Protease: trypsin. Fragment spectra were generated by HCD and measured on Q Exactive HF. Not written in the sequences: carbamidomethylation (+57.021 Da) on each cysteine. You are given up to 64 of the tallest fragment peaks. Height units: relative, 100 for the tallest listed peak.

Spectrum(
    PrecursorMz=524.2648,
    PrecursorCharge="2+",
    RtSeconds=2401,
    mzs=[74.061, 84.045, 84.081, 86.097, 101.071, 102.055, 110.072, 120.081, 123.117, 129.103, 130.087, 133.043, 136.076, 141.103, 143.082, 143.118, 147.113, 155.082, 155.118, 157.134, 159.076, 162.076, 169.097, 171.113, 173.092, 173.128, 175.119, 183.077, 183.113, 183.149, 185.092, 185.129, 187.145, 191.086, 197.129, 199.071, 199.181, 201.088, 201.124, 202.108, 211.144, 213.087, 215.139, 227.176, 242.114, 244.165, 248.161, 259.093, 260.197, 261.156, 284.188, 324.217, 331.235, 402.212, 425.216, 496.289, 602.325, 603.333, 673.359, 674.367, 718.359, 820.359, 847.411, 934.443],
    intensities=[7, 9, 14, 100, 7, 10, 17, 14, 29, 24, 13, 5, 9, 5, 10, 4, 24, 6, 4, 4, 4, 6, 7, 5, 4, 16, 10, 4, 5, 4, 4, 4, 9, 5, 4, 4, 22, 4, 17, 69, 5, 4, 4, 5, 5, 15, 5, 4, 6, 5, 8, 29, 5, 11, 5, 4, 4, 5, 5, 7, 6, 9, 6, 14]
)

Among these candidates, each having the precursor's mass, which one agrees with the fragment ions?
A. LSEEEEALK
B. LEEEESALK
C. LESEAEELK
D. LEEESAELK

A, i.e. LSEEEEALK. For the b and y ions, the match counts are 7 for A, 4 for B, 4 for C and 3 for D.

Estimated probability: 0.99
Marked peaks: 84.045: imm E-18; 84.081: imm K-17; 86.097: imm L/I; 102.055: imm E; 129.103: y(1)-18; 130.087: y(1)-17; 147.113: y(1); 173.128: a(2); 183.113: b(2)-18; 201.124: b(2); 260.197: y(2); 331.235: y(3); 718.359: y(6); 847.411: y(7); 934.443: y(8)